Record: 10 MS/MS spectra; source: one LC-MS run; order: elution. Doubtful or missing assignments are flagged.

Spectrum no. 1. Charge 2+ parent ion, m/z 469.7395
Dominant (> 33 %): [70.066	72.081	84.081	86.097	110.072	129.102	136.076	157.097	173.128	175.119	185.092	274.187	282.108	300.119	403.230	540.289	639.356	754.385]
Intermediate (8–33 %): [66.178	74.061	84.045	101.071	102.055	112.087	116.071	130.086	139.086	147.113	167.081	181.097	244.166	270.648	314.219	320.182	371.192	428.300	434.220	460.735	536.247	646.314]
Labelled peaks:
175.12: y1
274.19: y2
403.23: y3
540.29: y4
270.65: y4++
639.36: y5
320.18: y5++
754.39: y6
185.09: b2
300.12: b3
536.25: b5
167.08: b2-H2O
282.11: b3-H2O
70.07: a1
157.10: a2
460.74: precursor-H2O++
72.08: Imm-V
84.05: Imm-E-H2O
102.06: Imm-E
110.07: Imm-H
112.09: Imm-R-NH3
Best candidate: [+26.0157]-ASDVHEVR - about even, 60%; other - about even, 40%

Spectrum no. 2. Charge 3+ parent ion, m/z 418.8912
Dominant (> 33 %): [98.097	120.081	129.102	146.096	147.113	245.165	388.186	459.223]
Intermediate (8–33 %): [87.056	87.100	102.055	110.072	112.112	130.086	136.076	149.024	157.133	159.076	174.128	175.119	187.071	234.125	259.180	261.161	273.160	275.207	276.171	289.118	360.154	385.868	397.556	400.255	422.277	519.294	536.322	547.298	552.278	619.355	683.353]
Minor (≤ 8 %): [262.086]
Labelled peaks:
147.11: y1
275.21: y2
422.28: y3
536.32: y4
683.35: y5
273.16: b2
388.19: b3
459.22: b4
129.10: y1-H2O
130.09: y1-NH3
519.29: y4-NH3
619.36: y5-CH4SO
98.10: a1
245.17: a2
397.56: precursor-CH4SO+++
159.08: int. DA-CO
187.07: int. DA
262.09: int. M[+15.9949]N
276.17: int. FK
87.06: Imm-N
120.08: Imm-F
Best candidate: [+26.0157]-VFDAIM[+15.9949]NFKK - highly likely, 90%
Modifications: an acetaldehyde adduct on the N-terminus and oxidation on M6
Calculated mass: 1253.6478 Da
Intensity explained: 71%

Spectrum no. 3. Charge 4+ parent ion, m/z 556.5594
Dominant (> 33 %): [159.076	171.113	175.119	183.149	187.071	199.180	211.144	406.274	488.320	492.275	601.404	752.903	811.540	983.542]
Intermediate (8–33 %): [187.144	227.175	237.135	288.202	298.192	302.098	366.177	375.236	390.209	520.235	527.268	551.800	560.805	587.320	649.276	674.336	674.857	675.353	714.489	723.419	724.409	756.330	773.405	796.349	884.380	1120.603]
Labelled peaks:
175.12: y1
773.41: y7
983.54: y9
492.28: y9++
227.18: b2
587.32: y5-H2O
199.18: a2
551.80: precursor-H2O++++
Best candidate: LLPSIEEAWSLPIPAELTSR picked at isotope +1 - about even, 60%; other - about even, 40%

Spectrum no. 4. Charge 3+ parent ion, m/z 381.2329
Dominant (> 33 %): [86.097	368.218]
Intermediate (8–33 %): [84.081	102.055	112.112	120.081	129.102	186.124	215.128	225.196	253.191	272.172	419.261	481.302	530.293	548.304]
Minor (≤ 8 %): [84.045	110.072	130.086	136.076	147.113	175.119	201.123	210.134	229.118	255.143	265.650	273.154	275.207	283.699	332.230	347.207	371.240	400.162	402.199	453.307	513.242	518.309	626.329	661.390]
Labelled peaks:
147.11: y1
275.21: y2
332.23: y3
419.26: y4
210.13: y4++
548.30: y5
661.39: y6
253.19: b2
368.22: b3
481.30: b4
129.10: y1-H2O
130.09: y1-NH3
530.29: y5-H2O
265.65: y5-H2O++
112.11: a1
225.20: a2
453.31: a4
186.12: int. GK
201.12: int. LD-CO
229.12: int. LD
273.15: int. SGK
402.20: int. ESGK
84.05: Imm-E-H2O
84.08: Imm-K-NH3
86.10: Imm-L/I
102.06: Imm-E
Best candidate: [+26.0157]-ILDLIESGKK - highly likely, 90%
Modifications: an acetaldehyde adduct on the N-terminus
Calculated mass: 1140.6754 Da
Intensity explained: 81%

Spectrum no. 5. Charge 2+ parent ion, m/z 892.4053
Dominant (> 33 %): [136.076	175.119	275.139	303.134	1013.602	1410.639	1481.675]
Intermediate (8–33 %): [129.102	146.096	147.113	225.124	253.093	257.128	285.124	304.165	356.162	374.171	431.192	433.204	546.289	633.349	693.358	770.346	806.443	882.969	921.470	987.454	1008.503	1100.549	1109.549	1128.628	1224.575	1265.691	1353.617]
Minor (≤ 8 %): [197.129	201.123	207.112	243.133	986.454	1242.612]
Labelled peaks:
175.12: y1
304.17: y2
433.20: y3
546.29: y4
693.36: y5
806.44: y6
921.47: y7
1008.50: y8
1109.55: y9
1224.58: y10
1353.62: y11
1410.64: y12
1481.68: y13
303.13: b2
374.17: b3
431.19: b4
285.12: b2-H2O
356.16: b3-H2O
275.14: a2
225.12: int. LE-H2O
243.13: int. LE
Best candidate: [+26.0157]-EFAGEDTSDLFLEER - highly likely, 85%; other - less likely, 15%
Modifications: an acetaldehyde adduct on the N-terminus
Calculated mass: 1782.7948 Da
Intensity explained: 67%

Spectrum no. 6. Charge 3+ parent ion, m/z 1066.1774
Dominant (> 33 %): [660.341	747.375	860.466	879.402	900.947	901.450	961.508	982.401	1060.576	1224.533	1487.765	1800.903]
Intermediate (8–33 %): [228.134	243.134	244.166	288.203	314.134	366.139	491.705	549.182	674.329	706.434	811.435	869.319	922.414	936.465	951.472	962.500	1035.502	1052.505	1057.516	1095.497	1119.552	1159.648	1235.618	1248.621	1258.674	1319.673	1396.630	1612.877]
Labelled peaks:
660.34: y6
747.38: y7
860.47: y8
961.51: y9
1060.58: y10
1159.65: y11
1319.67: y12
1487.77: y14
1800.90: y17
900.95: y17++
951.47: y18++
869.32: b8
982.40: b9
1095.50: b10
1224.53: b11
1396.63: b13
243.13: int. LE
314.13: int. TPD
901.45: y17++ isotope
Best candidate: MGM[+31.9898]EAVM[+15.9949]ALLEATPDTPAC[+57.0215]VVTLSGNQSVR - less likely, 20%; M[+31.9898]GMEAVM[+15.9949]ALLEATPDTPAC[+57.0215]VVTLSGNQSVR - less likely, 15%; M[+31.9898]GM[+15.9949]EAVMALLEATPDTPAC[+57.0215]VVTLSGNQSVR - less likely, 5%; other - about even, 60%

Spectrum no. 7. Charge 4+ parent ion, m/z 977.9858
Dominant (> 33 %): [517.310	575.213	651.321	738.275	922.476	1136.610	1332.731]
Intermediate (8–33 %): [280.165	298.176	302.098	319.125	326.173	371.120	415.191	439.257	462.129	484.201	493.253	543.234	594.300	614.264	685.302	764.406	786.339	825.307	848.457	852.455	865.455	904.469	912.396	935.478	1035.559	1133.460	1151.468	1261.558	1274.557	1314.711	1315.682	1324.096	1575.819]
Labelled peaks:
493.25: y4
594.30: y5
651.32: y6
764.41: y7
865.46: y8
922.48: y9
1035.56: y10
1136.61: y11
1332.73: y13
1575.82: y15
302.10: b3
462.13: b4
575.21: b5
738.28: b6
825.31: b7
1151.47: b11
904.47: y9-H2O
1314.71: y13-H2O
1133.46: b11-H2O
280.17: int. PVT-H2O
298.18: int. PVT
326.17: int. PEV
415.19: int. TNAQ
439.26: int. PEVI
Best candidate: DDAC[+57.0215]LYSPASAPEVITVGATNAQDQPVTLGTLGTNFGR picked at isotope +2 - more likely than not, 80%; DDAC[+57.0215]LYSPASAPEVITVGATN[+0.9840]AQDQPVTLGTLGTNFGR picked at isotope +1 - less likely, 10%

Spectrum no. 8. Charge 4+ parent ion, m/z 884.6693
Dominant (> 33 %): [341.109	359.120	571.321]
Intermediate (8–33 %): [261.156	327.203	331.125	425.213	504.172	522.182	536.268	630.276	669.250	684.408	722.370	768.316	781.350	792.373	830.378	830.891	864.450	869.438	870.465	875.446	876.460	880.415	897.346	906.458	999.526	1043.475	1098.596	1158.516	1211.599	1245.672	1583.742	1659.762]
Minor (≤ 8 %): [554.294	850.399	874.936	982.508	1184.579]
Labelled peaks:
261.16: y3
536.27: y6
722.37: y8
869.44: y9
982.51: y10
1211.60: y12
1583.74: y15
792.37: y15++
781.35: b7
880.42: b8
1043.48: b9
1158.52: b10
630.28: b11++
359.12: int. DQD
Best candidate: IHATDQDVYDTLTYSLDPQM[+15.9949]DNLFSVSSTGGK picked at isotope +1 - highly likely, 90%
Modifications: oxidation on M20
Calculated mass: 3533.6144 Da
Intensity explained: 34%

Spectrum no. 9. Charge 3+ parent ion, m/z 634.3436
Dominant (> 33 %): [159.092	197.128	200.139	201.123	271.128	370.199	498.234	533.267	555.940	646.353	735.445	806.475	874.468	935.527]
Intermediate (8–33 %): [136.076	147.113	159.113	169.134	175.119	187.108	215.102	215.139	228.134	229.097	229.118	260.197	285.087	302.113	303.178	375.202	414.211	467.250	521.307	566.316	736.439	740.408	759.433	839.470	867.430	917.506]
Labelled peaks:
147.11: y1
260.20: y2
521.31: y4
735.45: y6
806.48: y7
935.53: y8
271.13: b2
370.20: b3
467.25: b4
566.32: b5
867.43: b7
917.51: y8-H2O
375.20: int. LNF
498.23: int. PVWD
159.09: Imm-W
Best candidate: [+42.0106]-LDVPVWDVEATLNFLK - highly likely, 90%
Modifications: acetylation on the N-terminus
Calculated mass: 1899.9982 Da
Intensity explained: 48%

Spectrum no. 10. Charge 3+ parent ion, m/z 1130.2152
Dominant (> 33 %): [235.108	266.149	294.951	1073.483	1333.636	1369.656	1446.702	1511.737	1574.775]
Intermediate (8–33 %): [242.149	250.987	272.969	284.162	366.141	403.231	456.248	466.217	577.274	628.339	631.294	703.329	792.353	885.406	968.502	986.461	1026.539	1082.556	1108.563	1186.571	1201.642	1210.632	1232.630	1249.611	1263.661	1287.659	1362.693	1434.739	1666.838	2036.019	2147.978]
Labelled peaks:
885.41: y7
986.46: y8
1073.48: y9
1186.57: y10
1333.64: y11
1446.70: y12
1574.78: y13
2036.02: y17
1369.66: y23++
235.11: b2
631.29: b6-H2O
242.15: int. QL
266.15: int. PSV-H2O
284.16: int. PSV
703.33: int. PDFETL
Best candidate: FSMPSVPDFETLFSQVQLFISTC[+57.0215]NGEHIR picked at isotope +2 - highly likely, 90%
Modifications: carbamidomethylation on C23
Calculated mass: 3385.6111 Da
Intensity explained: 53%

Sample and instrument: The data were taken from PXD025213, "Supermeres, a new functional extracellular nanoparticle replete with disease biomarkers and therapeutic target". The analysed material came from Homo sapiens. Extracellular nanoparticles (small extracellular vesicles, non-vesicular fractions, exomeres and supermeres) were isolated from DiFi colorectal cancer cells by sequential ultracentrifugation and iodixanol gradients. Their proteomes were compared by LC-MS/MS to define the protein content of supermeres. The protease used was trypsin. Acquisition: HCD on Q Exactive Plus.